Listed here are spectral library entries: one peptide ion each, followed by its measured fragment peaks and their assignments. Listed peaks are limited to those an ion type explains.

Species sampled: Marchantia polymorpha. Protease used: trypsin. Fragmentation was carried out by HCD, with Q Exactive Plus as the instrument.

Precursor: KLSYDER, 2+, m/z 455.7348
BEGIN PEAKS
101.108 = 836 = a1
112.087 = 168 = immonium R-NH3
157.108 = 105 = y1-H2O
158.092 = 204 = y1-NH3
175.119 = 1775 = y1
201.122 = 112 = int LS
214.190 = 304 = a2
224.175 = 751 = b2-H2O
225.159 = 744 = b2-NH3
242.186 = 763 = b2
245.077 = 154 = int DE
286.152 = 162 = y2-H2O
287.134 = 244 = y2-NH3
304.161 = 8477 = y2
312.191 = 152 = b3-NH3
329.219 = 144 = b3
366.130 = 128 = int SYD
402.161 = 290 = y3-NH3
419.188 = 286 = y3
446.726 = 344 = precursor-H2O++
447.221 = 1767 = precursor-NH3++
495.171 = 129 = int SYDE
579.316 = 132 = a5
582.253 = 858 = y4
589.299 = 113 = b5-H2O
590.281 = 337 = b5-NH3
607.309 = 1231 = b5
651.273 = 269 = y5-H2O
652.262 = 196 = y5-NH3
669.282 = 9999 = y5
764.351 = 319 = y6-H2O
765.343 = 228 = y6-NH3
782.366 = 7242 = y6
END PEAKS
Confidence: secure